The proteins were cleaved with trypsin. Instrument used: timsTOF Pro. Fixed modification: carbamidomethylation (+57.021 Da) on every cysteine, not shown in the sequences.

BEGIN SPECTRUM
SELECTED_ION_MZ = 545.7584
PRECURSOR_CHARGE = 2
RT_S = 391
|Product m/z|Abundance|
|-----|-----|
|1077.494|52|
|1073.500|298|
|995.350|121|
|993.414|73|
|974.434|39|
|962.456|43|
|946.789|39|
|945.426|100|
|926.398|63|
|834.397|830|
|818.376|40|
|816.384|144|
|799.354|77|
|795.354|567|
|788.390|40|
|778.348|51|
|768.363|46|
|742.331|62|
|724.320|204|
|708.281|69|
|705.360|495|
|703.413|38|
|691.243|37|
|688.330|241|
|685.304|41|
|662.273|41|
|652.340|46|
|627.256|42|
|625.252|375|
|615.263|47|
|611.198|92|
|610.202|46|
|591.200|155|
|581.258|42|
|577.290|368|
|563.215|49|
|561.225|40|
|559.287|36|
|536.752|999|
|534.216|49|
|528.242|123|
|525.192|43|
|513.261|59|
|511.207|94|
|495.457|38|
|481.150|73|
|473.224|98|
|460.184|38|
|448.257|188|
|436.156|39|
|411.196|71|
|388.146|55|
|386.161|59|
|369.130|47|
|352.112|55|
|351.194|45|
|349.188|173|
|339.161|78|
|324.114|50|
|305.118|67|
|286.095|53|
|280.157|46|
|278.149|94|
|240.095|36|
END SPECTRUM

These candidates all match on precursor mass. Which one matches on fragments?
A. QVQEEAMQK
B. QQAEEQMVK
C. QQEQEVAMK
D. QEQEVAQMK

QQEQEVAMK, listed as C.

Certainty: 99%
Peak assignments: 278.149: y2 +MK; 349.188: y3 +A; 448.257: y4 +V; 577.290: y5 +E; 705.360: y6 +Q; 834.397: y7 +E; 962.456: y8 +Q; 386.161: b3 +QQE; 742.331: b6 +QEV; 559.287: y5-H2O; 688.330: y6-NH3; 816.384: y7-H2O; 945.426: y8-NH3; 473.224: y8-NH3++; 240.095: b2-NH3; 625.252: b5-H2O; 724.320: b6-H2O; 795.354: b7-H2O; 926.398: b8-H2O; 536.752: parent-H2O++